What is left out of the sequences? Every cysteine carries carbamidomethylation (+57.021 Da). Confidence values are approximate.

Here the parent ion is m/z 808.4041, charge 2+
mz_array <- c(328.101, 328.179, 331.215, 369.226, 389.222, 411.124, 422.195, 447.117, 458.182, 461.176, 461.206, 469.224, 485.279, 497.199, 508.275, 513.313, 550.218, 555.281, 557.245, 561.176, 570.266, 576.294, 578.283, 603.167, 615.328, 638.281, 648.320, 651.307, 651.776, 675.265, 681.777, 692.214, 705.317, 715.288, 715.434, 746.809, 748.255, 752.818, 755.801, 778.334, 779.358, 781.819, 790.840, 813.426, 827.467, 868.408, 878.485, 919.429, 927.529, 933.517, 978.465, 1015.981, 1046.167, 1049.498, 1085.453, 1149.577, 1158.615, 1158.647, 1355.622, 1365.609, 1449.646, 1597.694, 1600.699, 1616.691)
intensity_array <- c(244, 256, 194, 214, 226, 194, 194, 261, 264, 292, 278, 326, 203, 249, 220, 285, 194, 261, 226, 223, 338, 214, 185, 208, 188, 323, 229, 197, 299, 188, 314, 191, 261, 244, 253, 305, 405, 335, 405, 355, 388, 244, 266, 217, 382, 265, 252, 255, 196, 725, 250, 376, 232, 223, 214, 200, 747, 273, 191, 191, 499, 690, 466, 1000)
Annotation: 513.31 y4, 933.52 y8, 1158.62 y10 +PQ, 458.18 b4
Call: LDNDPQGYLSQPLR
Estimated probability: 60%
Precursor neutral mass: 1614.794 Da

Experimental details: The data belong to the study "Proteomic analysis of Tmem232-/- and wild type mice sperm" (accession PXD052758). The biological source of the sample is Mus musculus. Sample details: material: sperm from caudal epididymis; time: 8 weeks old; multiplexed genotypes: Tmem232 knockout and wild type. Enzyme used for proteolysis: trypsin. Acquired on timsTOF Pro. Fragment peaks have been charge-reduced to 1+ wherever their charge could be determined.